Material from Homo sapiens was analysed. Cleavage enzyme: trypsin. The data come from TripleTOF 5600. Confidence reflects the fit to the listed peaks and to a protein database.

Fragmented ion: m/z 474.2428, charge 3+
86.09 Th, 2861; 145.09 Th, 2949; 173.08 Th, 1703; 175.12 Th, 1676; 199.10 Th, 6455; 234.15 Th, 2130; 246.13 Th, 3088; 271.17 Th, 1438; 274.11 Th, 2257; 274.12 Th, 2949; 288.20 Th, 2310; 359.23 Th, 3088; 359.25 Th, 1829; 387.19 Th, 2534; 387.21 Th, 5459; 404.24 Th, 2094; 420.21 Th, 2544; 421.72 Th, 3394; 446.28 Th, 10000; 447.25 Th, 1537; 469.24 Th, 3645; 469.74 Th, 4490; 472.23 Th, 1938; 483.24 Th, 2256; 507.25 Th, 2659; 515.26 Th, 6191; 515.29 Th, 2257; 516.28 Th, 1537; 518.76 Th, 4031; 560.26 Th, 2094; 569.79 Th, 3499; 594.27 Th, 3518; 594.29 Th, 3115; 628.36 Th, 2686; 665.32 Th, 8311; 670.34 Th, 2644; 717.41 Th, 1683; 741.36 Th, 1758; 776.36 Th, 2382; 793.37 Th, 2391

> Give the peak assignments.
234.15 is y2 +SK | 420.21 is y4 +GE | 507.25 is y5 +S | 594.27 is y6 +S | 665.32 is y7 +A | 793.37 is y8 +Q | 274.12 is b2 +C(cam)L | 387.21 is b3 +L | 515.26 is b4 +Q | 628.36 is b5 +I | 776.36 is y8-NH3 | 246.13 is a2 | 274.11 is int SGE

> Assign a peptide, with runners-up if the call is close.
1. C(cam)LLQIQASSGESK (very high, 99%)